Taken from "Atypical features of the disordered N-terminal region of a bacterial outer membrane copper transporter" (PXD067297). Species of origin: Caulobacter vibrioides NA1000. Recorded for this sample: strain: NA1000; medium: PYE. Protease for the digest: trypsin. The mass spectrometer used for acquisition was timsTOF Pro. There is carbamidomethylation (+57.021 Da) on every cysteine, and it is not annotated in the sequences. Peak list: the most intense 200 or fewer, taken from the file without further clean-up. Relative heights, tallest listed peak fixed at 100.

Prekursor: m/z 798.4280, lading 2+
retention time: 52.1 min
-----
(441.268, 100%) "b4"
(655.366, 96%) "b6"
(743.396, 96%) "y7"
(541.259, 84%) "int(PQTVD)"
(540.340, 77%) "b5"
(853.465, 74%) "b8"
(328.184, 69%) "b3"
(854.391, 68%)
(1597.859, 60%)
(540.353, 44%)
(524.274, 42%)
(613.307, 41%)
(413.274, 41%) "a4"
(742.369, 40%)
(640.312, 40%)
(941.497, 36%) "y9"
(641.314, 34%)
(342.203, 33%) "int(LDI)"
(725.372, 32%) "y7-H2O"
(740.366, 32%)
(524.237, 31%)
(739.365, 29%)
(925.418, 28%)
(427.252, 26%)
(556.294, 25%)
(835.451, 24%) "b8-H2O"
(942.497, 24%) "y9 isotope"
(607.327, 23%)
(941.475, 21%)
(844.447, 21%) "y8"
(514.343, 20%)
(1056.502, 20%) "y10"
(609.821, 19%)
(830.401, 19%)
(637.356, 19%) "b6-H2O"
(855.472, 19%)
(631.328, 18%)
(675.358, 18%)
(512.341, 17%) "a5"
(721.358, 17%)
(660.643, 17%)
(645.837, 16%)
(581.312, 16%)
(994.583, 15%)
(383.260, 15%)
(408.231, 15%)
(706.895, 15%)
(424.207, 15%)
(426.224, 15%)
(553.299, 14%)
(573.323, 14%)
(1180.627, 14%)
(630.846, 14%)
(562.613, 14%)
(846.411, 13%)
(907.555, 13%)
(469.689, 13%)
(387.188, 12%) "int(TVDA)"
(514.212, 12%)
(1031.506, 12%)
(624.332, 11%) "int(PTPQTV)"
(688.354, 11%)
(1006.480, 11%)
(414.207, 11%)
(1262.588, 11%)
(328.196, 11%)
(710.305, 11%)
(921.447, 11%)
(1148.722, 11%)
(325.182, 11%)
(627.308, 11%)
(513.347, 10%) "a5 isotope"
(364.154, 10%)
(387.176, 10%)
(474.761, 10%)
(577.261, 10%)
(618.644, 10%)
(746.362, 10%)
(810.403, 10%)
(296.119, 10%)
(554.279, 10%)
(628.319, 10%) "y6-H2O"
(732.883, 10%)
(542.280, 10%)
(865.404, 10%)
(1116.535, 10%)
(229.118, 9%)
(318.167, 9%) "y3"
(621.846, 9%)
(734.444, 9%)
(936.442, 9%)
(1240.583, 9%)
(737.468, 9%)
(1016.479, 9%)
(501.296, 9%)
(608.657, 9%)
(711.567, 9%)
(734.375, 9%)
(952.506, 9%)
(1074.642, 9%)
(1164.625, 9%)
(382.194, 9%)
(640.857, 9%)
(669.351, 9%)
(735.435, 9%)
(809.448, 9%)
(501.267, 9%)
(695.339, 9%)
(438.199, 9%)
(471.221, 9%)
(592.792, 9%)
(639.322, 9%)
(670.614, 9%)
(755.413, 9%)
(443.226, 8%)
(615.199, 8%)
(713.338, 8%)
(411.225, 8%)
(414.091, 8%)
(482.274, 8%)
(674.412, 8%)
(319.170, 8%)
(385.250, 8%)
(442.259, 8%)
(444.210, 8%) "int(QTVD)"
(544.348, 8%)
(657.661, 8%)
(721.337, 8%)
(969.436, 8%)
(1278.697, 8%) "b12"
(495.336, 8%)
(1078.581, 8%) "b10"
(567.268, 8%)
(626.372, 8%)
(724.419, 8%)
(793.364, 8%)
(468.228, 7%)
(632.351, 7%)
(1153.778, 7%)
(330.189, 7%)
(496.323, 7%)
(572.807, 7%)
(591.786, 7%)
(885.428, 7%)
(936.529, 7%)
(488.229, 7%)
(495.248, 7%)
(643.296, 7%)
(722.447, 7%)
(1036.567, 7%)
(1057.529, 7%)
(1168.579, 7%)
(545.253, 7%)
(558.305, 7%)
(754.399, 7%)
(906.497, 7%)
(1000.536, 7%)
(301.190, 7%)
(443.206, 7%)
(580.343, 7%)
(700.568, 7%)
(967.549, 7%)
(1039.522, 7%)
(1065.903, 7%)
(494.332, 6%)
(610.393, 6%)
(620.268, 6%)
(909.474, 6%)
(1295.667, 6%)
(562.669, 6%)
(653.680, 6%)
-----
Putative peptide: VLDIVDPTPQTVDAL
Reliability: secure, 99%
Alternatives: none in contention
PTMs: none
Formula: C71H118N16O25
Calculated mass: 1594.8454 Da
Bond coverage: 8 of 14
From protein: Small ribosomal subunit protein uS10 (rpsJ, B8H4D3)
Protein positions: 73-87
Taxon: Caulobacter vibrioides
Cleavage: one end was not made by the enzyme
Order taken from the database: V1-D3, P9-Q10, T11-V12, D13-L15